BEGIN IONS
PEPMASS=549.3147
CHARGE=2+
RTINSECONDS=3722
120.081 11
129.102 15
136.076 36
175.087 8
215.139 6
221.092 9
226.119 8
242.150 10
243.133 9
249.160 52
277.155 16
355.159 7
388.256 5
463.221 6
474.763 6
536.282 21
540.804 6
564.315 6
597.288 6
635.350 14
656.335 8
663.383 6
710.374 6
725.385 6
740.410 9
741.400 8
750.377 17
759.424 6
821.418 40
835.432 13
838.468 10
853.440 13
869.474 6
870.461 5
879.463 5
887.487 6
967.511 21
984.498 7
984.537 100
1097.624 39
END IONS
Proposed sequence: IPQELEKQL
P(correct): 0.99
PTMs: none
Formula: C49H84N12O16
Theoretical neutral mass: 1096.6128 Da
Error: +1.8 ppm
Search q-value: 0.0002
Protein: Transmembrane protein 106A (TMEM106A, Q96A25)
Location: 68-76
Protein's organism: Homo sapiens
Neutral mass: 1096.615 Da
Stretches of unproven order: E4-E6, Q8-L9
Peak labels: [(242.150, "y2-H2O"), (243.133, "y2-NH3"), (355.159, "internal PQE"), (388.256, "y3"), (474.763, "b8-H2O^2"), (540.804, "parent-NH3^2"), (597.288, "internal PQELE"), (710.374, "b6"), (725.385, "internal PQELEK"), (759.424, "y6"), (838.468, "b7"), (869.474, "y7-H2O"), (870.461, "y7-NH3"), (887.487, "y7"), (967.511, "y8-NH3"), (984.537, "y8"), (1097.624, "parent")]
Apparently also in the isolation window: LYADVGGKQF, charge 2, m/z 549.29; its peaks: b2 277.155, b4 463.221, y5 536.282, y6 635.350, y7 750.377, y8 821.418

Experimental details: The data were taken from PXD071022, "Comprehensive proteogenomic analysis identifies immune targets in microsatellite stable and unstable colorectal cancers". This one is from Homo sapiens. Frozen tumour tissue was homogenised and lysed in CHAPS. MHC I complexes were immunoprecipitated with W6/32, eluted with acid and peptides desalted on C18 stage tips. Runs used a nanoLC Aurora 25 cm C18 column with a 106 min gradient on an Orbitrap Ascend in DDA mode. Conditions of this sample: material: primary tumor tissue (large intestine); clinical group: colorectal adenocarcinoma; extract: HLA class I peptides (W6/32 immunoprecipitation). There was no protease digestion in this experiment. The data come from Orbitrap Ascend.